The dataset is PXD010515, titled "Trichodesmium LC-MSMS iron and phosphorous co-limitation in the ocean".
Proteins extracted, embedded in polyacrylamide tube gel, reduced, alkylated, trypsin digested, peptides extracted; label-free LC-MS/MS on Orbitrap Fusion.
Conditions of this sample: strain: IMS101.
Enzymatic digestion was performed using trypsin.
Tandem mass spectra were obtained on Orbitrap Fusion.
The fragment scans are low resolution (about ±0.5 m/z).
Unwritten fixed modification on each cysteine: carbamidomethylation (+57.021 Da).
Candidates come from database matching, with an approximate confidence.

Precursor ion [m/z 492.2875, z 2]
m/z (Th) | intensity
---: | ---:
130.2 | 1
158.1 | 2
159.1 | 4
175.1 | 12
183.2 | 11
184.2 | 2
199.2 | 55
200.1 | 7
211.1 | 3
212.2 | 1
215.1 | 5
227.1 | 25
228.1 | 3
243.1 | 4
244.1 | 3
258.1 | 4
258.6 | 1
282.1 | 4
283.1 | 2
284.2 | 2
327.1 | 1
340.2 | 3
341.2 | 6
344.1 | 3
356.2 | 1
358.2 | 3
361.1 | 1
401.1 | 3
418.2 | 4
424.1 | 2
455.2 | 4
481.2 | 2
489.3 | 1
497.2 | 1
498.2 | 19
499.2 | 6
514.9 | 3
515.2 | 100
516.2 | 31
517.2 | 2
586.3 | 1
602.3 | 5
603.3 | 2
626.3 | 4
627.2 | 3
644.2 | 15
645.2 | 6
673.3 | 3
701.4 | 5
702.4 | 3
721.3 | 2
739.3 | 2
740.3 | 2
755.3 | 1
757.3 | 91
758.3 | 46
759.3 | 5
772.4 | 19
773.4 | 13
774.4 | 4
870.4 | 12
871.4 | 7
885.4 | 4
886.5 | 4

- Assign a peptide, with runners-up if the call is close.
  IILEPGWR - firm, 99%

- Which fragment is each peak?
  [(515.2, "y4"), (757.3, "y6"), (199.2, "a2"), (758.3, "y6 iso1"), (516.2, "y4 iso1"), (227.1, "b2"), (498.2, "y4-NH3"), (644.2, "y5"), (870.4, "y7"), (175.1, "y1"), (871.4, "y7 iso1"), (499.2, "y4-NH3 iso1"), (645.2, "y5 iso1"), (159.1, "W immonium"), (626.3, "y5-H2O"), (258.1, "y4(2+)"), (418.2, "y3"), (344.1, "y2-NH3"), (340.2, "b3"), (401.1, "y3-NH3"), (739.3, "y6-H2O"), (361.1, "y2")]

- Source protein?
  DUF3747 domain-containing protein (Tery_2943, Q110G7), residues 153 to 160.

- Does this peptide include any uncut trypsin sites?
  Zero missed sites.

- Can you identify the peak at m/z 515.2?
  The peak at m/z 515.2 is y4: the last 4 residues (PGWR), charge 1+.